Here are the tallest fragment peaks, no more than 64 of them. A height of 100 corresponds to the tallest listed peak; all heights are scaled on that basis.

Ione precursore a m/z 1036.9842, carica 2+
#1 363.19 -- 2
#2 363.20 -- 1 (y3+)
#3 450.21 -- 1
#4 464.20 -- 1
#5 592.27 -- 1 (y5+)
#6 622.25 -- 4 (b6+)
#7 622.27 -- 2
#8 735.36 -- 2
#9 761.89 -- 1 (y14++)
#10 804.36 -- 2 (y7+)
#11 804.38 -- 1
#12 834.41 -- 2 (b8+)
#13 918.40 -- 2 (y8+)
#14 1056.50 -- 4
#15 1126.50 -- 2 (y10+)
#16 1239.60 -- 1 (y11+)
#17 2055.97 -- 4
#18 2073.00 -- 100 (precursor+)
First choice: (cam)-ASGDYAIVIAHNPDNDTSR, probability 35%; or anything else, probability 65%

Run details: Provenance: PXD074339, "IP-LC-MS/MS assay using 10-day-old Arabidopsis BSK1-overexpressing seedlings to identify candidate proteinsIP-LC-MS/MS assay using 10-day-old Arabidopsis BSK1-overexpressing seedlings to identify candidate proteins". Biological source: Arabidopsis thaliana. The sample: material: seedlings; time: 10 days; extract: anti-GFP immunoprecipitation. Digest: trypsin. Acquisition: CID on timsTOF Pro.